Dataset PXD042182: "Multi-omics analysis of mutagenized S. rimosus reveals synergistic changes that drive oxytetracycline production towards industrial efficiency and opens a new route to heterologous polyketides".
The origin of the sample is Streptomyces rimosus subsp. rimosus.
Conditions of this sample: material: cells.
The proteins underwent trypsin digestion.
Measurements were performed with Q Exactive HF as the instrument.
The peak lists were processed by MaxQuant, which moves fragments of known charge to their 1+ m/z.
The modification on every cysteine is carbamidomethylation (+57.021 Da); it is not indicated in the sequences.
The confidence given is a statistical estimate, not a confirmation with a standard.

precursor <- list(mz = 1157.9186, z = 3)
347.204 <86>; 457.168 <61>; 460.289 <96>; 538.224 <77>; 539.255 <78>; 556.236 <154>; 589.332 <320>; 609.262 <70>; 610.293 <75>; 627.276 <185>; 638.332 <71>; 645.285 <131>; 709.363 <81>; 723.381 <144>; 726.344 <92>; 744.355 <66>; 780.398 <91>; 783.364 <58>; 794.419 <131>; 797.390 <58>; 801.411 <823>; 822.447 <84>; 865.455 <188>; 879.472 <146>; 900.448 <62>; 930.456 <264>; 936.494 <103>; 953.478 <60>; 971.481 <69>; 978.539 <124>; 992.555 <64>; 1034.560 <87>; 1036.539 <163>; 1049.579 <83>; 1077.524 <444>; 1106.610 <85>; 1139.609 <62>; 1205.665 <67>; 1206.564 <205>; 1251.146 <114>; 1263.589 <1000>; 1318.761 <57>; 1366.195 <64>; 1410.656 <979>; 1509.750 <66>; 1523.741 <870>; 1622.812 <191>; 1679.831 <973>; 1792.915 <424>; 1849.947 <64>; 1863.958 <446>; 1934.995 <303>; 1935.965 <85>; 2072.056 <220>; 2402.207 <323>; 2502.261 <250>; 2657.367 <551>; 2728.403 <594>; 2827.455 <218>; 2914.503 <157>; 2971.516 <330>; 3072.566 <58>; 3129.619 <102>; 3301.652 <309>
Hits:
- AVN[+0.9840]GGTGSVAGVVGSSVHAALGVLFGEFEPDEIATR (85%)
Monoisotopic mass: 3470.7318 Da | Intensity explained: 80% | Cleavages seen: 26 of 35 | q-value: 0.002 | Neutral mass: 3470.734 Da
Annotation: 347.204 y3+, 460.289 y4+, 589.332 y5+, 801.411 y7+, 930.456 y8+, 1077.524 y9+, 1206.564 y10+, 1263.589 y11+, 1410.656 y12+, 1523.741 y13+, 1622.812 y14+, 1863.958 y17+, 1934.995 y18+, 2072.056 y19+, 1036.539 y19++, 2402.207 y23+, 1251.146 y24++, 2657.367 y26+, 2728.403 y27+, 2827.455 y28+, 2914.503 y29+, 2971.516 y30+, 3072.566 y31+, 3129.619 y32+, 3301.652 y34+, 645.285 b8+, 744.355 b9+, 971.481 b12+, 1679.831 b20+, 1792.915 b21+, 1849.947 b22+, 627.276 b8-H2O+, 726.344 b9-H2O+, 797.390 b10-H2O+, 953.478 b12-H2O+